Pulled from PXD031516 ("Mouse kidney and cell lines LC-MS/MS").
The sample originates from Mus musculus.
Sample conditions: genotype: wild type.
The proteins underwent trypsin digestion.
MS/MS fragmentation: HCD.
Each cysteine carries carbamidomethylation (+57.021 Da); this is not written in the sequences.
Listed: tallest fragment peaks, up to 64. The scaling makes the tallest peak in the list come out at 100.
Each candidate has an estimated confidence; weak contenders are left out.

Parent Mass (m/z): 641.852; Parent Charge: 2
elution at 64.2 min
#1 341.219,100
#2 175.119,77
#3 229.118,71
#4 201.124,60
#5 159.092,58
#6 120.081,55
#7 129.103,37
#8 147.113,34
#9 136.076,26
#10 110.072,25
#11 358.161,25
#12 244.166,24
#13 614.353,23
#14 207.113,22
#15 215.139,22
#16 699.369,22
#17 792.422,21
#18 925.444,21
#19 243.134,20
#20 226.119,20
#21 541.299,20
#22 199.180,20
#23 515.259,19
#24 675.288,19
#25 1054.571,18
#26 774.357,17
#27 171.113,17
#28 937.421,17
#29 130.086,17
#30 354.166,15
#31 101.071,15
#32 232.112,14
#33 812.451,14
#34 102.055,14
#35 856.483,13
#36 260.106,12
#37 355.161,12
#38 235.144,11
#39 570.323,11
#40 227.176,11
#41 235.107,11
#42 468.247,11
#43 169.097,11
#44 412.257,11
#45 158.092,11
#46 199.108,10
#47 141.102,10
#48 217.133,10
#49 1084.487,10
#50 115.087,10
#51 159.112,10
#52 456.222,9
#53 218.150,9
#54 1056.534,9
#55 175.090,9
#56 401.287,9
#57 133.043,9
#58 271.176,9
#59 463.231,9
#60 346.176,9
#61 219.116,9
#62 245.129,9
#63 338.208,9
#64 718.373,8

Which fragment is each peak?
ion	m/z
y1 +K	147.113
y2 +P	244.166
y3 +P	341.219
y4 +A	412.257
y6 +SA	570.323
y7 +E	699.369
y8 +I	812.451
y10 +EL	1054.571
b2 +VE	229.118
b3 +E	358.161
y1-H2O	129.103
y1-NH3	130.086
a2	201.124
imm E	102.055

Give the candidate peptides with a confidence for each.
VEELIESAAPPK
Confidence: 0.99

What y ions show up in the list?
y1, y2, y3, y4, y6, y7, y8 and y10.

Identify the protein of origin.
Protein ARK2N (Ark2n, Q8BH50), residues 10 to 21.